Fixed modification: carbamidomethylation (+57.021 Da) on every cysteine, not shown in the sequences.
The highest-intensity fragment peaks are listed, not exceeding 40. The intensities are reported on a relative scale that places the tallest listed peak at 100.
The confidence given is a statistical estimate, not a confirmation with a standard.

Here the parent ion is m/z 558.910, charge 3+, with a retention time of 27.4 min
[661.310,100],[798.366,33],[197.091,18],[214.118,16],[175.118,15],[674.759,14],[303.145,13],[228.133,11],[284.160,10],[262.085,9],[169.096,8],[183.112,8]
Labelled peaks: 175.118 -> y1, 197.091 -> b2-NH3, 214.118 -> b2, 228.133 -> internal NL, 262.085 -> internal CT, 661.310 -> y5, 674.759 -> y10++, 798.366 -> y6
Proposed sequence: VNLCECTHPTQCR - high, 90%
Chemical formula: C65H107N23O23S3
Calculated monoisotopic mass: 1673.7072 Da
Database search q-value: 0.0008
Source protein: Desmocollin-3 (DSC3, Q14574)
Neutral mass: 1673.708 Da

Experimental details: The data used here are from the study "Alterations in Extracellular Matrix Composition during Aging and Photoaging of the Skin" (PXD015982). The sample under study is from Homo sapiens. Sample details: material: skin, hip. Enzyme: trypsin. The measurements were made on LTQ Orbitrap Velos.